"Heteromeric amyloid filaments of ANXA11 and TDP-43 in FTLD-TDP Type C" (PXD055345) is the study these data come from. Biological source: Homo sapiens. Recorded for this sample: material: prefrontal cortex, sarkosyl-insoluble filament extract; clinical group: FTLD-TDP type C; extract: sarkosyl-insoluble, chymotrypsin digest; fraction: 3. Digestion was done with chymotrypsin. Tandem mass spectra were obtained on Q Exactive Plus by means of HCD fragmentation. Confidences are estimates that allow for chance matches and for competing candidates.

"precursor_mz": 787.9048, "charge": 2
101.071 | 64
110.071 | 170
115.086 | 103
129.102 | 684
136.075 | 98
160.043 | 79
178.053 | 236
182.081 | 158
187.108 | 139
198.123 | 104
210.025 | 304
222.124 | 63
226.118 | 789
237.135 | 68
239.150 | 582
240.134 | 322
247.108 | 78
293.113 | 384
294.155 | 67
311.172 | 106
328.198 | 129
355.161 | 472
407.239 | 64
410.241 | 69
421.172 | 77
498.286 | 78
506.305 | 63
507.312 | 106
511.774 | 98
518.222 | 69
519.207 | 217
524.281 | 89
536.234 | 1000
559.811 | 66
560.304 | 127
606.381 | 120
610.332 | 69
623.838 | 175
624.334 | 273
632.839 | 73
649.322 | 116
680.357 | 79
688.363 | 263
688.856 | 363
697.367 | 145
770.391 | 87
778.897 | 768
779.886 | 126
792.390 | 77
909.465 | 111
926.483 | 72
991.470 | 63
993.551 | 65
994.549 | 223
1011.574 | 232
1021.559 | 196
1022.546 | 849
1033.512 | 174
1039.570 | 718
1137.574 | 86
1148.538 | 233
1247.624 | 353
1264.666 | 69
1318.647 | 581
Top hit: QKAVDRPMLPQEY
Probability correct: 99%
Mods: none; Precursor error: +1.8 ppm; Matched intensity: 77%; Protein match: Arf-GAP with dual PH domain-containing protein 1 (ADAP1, O75689); Residues: 352-364; Species: Homo sapiens; Measured neutral mass: 1573.795 Da; Residues the ladder does not order: Q1-K2, R6-M8, P10-Q11
Fragment annotation:
101.071 | 64 a_1
110.071 | 170 ?
115.086 | 103 ?
129.102 | 684 ?
136.075 | 98 Y immonium
160.043 | 79 ?
178.053 | 236 ?
182.081 | 158 y_1
187.108 | 139 ?
198.123 | 104 PQ-CO internal
210.025 | 304 ?
222.124 | 63 ?
226.118 | 789 PQ internal
237.135 | 68 ?
239.150 | 582 b_2-H2O
240.134 | 322 b_2-NH3
247.108 | 78 ?
293.113 | 384 y_2-H2O
294.155 | 67 ?
311.172 | 106 b_3-NH3
328.198 | 129 b_3
355.161 | 472 PQE internal
407.239 | 64 ?
410.241 | 69 b_4-NH3
421.172 | 77 y_3-H2O
498.286 | 78 RPML internal
506.305 | 63 ?
507.312 | 106 ?
511.774 | 98 b_9-NH3(2+)
518.222 | 69 y_4-H2O
519.207 | 217 y_4-NH3
524.281 | 89 b_5-H2O
536.234 | 1000 y_4
559.811 | 66 b_10-H2O(2+)
560.304 | 127 b_10-NH3(2+)
606.381 | 120 ?
610.332 | 69 ?
623.838 | 175 b_11-H2O(2+)
624.334 | 273 b_11-NH3(2+)
632.839 | 73 b_11(2+)
649.322 | 116 y_5
680.357 | 79 ?
688.363 | 263 b_12-H2O(2+)
688.856 | 363 b_12-NH3(2+)
697.367 | 145 b_12(2+)
770.391 | 87 ?
778.897 | 768 precursor-H2O(2+)
779.886 | 126 ?
792.390 | 77 ?
909.465 | 111 b_8-NH3
926.483 | 72 b_8
991.470 | 63 ?
993.551 | 65 ?
994.549 | 223 ?
1011.574 | 232 a_9
1021.559 | 196 b_9-H2O
1022.546 | 849 b_9-NH3
1033.512 | 174 y_8
1039.570 | 718 b_9
1137.574 | 86 ?
1148.538 | 233 y_9
1247.624 | 353 y_10
1264.666 | 69 b_11
1318.647 | 581 y_11